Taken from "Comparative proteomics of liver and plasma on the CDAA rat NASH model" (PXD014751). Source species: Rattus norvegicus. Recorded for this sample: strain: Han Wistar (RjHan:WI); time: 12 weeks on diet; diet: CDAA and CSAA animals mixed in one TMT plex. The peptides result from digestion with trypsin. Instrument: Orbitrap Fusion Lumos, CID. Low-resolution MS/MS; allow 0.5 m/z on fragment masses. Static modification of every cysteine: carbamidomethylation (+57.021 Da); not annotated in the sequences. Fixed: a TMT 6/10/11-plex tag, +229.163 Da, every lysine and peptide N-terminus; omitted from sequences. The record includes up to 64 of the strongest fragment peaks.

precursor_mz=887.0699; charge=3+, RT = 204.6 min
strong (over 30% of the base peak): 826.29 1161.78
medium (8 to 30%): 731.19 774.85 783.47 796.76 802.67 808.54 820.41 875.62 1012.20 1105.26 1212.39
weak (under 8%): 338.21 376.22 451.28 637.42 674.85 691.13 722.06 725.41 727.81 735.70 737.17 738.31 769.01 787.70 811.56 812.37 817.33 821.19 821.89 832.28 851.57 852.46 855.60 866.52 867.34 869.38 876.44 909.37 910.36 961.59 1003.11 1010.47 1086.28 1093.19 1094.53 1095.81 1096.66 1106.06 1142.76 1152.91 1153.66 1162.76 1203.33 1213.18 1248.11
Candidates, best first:
- DGSYSAFGDHNGQGQGNTWLTAF, 0.99
Modifications: only the fixed ones; Intensity explained: 29%; Cleavages seen: 6 of 22; Observed mass: 2658.188 Da
Annotated peaks: 338.21 y3 +TAF | 451.28 y4 +L | 637.42 y5 +W | 1094.53 y10 | 783.47 b13^2+ | 875.62 b15^2+ +GQ | 1012.20 b18^2+ +GNT | 1105.26 b19^2+ +W | 1161.78 b20^2+ +L | 1212.39 b21^2+ +T | 1003.11 b18-18^2+